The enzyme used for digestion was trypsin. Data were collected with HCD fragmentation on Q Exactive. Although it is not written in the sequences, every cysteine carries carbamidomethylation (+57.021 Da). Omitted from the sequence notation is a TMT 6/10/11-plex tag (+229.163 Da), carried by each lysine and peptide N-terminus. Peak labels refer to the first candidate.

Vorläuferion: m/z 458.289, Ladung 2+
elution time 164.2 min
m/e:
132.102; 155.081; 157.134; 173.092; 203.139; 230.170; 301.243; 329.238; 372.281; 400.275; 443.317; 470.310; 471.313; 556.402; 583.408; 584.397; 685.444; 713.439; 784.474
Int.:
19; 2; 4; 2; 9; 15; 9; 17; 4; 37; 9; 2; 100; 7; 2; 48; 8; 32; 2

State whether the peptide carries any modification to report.
None to report.

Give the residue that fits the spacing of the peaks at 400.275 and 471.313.
Observed 71.038, residue mass 71.037, matched to alanine (A).

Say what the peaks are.
132.102,y1
203.139,y2
329.238,b1
400.275,b2
471.313,b3
584.397,b4
713.439,b5
784.474,b6
301.243,a1
372.281,a2
443.317,a3
556.402,a4
685.444,a5
230.170,intact tag

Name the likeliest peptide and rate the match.
VAAIEAL - 99%

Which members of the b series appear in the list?
b1, b2, b3, b4, b5 and b6.

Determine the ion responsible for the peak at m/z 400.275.
m/z 400.275 is b2: the first 2 residues (VA), charge 1+.

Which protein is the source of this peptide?
Putative protein FAM10A4 (ST13P4, Q8IZP2), residues 115 to 121 (not unique: other genes encoding it, 1).